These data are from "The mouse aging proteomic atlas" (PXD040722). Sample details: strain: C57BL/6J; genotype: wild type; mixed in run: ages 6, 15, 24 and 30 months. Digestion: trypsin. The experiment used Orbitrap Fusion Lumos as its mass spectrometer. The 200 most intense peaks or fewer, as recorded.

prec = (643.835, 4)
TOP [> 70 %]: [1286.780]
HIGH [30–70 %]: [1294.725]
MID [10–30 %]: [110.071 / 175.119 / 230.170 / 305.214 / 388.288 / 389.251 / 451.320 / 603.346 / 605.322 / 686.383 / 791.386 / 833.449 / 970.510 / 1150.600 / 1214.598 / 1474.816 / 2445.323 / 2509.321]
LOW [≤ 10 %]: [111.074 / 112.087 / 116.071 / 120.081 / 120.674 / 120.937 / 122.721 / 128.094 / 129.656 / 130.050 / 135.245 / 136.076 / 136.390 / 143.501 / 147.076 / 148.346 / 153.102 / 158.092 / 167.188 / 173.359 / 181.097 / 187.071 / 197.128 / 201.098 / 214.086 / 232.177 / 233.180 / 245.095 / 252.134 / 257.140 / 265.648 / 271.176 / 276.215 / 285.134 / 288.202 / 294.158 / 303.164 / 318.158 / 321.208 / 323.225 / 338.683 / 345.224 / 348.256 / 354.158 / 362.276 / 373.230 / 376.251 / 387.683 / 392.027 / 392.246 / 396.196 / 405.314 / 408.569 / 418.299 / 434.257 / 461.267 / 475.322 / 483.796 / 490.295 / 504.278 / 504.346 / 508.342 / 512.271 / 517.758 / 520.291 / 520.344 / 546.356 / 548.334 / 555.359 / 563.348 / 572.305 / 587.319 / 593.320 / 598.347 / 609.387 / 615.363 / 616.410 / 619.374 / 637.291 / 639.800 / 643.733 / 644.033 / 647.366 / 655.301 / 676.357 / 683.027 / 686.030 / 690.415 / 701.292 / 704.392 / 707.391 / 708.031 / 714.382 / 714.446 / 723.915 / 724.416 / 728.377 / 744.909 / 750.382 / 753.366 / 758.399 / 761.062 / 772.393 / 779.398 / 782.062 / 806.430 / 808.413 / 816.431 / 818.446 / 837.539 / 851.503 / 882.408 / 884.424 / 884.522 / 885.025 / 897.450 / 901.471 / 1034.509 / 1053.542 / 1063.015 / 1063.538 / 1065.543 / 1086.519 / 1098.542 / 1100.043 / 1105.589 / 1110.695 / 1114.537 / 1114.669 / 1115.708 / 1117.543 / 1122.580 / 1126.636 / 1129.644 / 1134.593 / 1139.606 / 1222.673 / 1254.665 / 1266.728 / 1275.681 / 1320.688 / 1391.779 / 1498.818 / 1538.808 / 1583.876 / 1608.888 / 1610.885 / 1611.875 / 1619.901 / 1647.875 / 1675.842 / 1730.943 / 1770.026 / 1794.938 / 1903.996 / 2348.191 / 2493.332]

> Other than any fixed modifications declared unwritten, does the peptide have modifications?
Yep: a TMTpro tag on the N-terminus, a TMTpro tag on K6, oxidation on M9 and oxidation on M12.

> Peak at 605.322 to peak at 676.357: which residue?
Peak-to-peak difference 71.035; matches alanine (A), residue mass 71.037.

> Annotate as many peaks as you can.
110.071 (H immonium), 111.074 (H immonium M+1), 112.087 (R-17 immonium), 120.081 (F immonium), 158.092 (y(1)-17), 175.119 (y(1)), 271.176 (y(2)-17), 288.202 (y(2)), 305.214 (cleaved tag), 348.256 (a(1)), 376.251 (b(1)), 389.251 (y(3)), 490.295 (b(2)), 504.278 (y(4)), 517.758 (y(8)(2+)), 603.346 (y(5)), 605.322 (b(3)), 619.374 (internal ADK[TMTpro]), 639.800 (y(10)(2+)), 676.357 (b(4)), 686.383 (y(6)-64), 690.415 (internal ADK[TMTpro]A), 750.382 (y(6)), 791.386 (b(5)), 833.449 (y(7)-64), 897.450 (y(7)), 970.510 (y(8)-64), 1034.509 (y(8)), 1117.543 (y(9)-64), 1214.598 (y(10)-64), 1266.728 (a(7)), 1294.725 (b(7)), 1391.779 (b(8)), 1474.816 (b(9)-64), 1538.808 (b(9)), 1611.875 (b(10)-64), 1903.996 (y(14)-64)

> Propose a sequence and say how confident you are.
[TMTpro]-ANDADK[TMTpro]APM[Oxidation]HFM[Oxidation]VDTLR (99%)

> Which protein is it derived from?
Serine hydrolase-like protein (Serhl, Q9EPB5), residues 250 to 266.

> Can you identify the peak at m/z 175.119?
m/z 175.119 is identified as y(1), representing the last residue (R), charge 1+.

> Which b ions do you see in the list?
b1, b2, b3, b4, b5, b7, b8 and b9.

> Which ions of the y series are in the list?
y1, y2, y3, y4, y5, y6, y7, y8 and y10.